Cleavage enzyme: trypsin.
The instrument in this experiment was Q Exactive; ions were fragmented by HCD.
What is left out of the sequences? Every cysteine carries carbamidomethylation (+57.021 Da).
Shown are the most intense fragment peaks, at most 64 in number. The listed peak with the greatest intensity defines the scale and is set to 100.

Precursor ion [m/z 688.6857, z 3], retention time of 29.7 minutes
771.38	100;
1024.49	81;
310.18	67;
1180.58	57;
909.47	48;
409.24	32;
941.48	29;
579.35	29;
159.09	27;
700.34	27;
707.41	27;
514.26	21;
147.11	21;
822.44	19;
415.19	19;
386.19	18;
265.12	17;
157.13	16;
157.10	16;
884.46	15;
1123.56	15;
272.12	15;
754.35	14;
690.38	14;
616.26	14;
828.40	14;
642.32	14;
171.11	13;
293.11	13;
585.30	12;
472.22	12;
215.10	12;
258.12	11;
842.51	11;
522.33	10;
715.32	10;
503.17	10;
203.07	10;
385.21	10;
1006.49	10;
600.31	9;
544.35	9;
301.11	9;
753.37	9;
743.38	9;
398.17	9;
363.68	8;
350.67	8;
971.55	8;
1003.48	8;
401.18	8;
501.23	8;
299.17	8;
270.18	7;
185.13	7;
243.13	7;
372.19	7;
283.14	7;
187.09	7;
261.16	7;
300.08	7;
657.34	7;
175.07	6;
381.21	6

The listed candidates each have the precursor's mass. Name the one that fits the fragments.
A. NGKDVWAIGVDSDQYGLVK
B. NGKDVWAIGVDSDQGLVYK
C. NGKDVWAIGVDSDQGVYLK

Answer: B (NGKDVWAIGVDSDQGLVYK).

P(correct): 99%
Peak annotations: {"y1": 147.11, "int(GV)": 157.10, "int(AI-CO)": 157.13, "W immonium": 159.09, "int(IG)": 171.11, "int(DS-CO)": 175.07, "int(AI)": 185.13, "int(DS)": 203.07, "int(DV)": 215.10, "int(WA)": 258.12, "int(IGV)": 270.18, "int(GVD)": 272.12, "b3-NH3": 283.14, "int(QGL)": 299.17, "int(DQG)": 301.11, "y2": 310.18, "b6++": 350.67, "int(IGVD)": 385.21, "b7++": 386.19, "b4-NH3": 398.17, "int(DVW)": 401.18, "y3": 409.24, "b4": 415.19, "int(DVWA)": 472.22, "b5": 514.26, "y4": 522.33, "y5": 579.35, "y6-NH3": 690.38, "b6": 700.34, "y6": 707.41, "a7": 743.38, "b7-H2O": 753.37, "b7-NH3": 754.35, "b7": 771.38, "y7": 822.44, "b16++": 828.40, "b8": 884.46, "y8": 909.47, "b9": 941.48, "y9-H2O": 1006.49, "y9": 1024.49, "y10": 1123.56, "y11": 1180.58}